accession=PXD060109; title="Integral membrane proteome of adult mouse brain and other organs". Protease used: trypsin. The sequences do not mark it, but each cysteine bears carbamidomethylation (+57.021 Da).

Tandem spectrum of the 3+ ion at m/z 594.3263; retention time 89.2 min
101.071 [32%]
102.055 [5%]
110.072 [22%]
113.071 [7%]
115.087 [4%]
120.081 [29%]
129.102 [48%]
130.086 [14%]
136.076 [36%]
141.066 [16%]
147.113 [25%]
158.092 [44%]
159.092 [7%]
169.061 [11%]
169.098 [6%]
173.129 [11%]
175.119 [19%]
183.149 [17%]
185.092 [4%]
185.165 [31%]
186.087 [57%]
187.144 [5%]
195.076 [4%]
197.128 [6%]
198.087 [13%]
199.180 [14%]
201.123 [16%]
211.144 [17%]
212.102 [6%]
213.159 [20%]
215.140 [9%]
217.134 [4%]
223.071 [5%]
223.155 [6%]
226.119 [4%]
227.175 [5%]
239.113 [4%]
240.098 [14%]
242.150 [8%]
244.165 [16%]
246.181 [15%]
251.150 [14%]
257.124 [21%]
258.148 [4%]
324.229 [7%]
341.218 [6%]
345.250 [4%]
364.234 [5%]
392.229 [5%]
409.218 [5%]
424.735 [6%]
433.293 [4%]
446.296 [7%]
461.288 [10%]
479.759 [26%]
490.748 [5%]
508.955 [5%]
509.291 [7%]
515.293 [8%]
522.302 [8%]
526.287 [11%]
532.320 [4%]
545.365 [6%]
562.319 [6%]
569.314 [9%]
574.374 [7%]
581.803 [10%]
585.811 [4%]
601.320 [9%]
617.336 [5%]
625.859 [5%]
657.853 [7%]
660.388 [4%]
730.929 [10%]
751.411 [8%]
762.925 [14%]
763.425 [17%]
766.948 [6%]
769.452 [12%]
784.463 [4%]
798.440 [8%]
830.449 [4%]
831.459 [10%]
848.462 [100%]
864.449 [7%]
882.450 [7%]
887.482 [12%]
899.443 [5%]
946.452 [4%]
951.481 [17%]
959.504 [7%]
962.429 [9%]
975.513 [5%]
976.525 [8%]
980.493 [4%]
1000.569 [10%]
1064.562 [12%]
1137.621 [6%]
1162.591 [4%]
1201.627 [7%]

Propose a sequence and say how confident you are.
NAAPILHLSGM(+15.99)DVTVVK
Confidence: firm, 99%

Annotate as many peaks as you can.
- y1, 147.113
- y2, 246.181
- y3, 345.250
- y3^2, 173.129
- y4, 446.296
- y5, 545.365
- y6, 660.388
- y8, 864.449
- y9, 951.481
- y10, 1064.562
- y11, 1201.627
- y11^2, 601.320
- y12^2, 657.853
- y14^2, 762.925
- y14^3, 508.955
- y15^2, 798.440
- b2, 186.087
- b3, 257.124
- y1-18, 129.102
- y1-17, 130.086
- y4-17^2, 215.140
- y9-64, 887.482
- y10-64, 1000.569
- y11-64, 1137.621
- y11-64^2, 569.314
- y12-64^2, 625.859
- y14-64^2, 730.929
- b2-17, 169.061
- b3-18, 239.113
- b3-17, 240.098
- a2, 158.092
- internal PIL, 324.229
- internal ILH, 364.234
- internal PILH, 461.288
- internal PILHL, 574.374
- immonium H, 110.072
- y14^3+i, 509.291
- y14^2+i, 763.425
Another precursor seems to contribute: VLQPGTALFSR (2+, m/z 594.84): y1 175.119, b2 213.159, b3 341.218, y3 409.218, y4 522.302, y7 751.411, y8 848.462, y9 976.525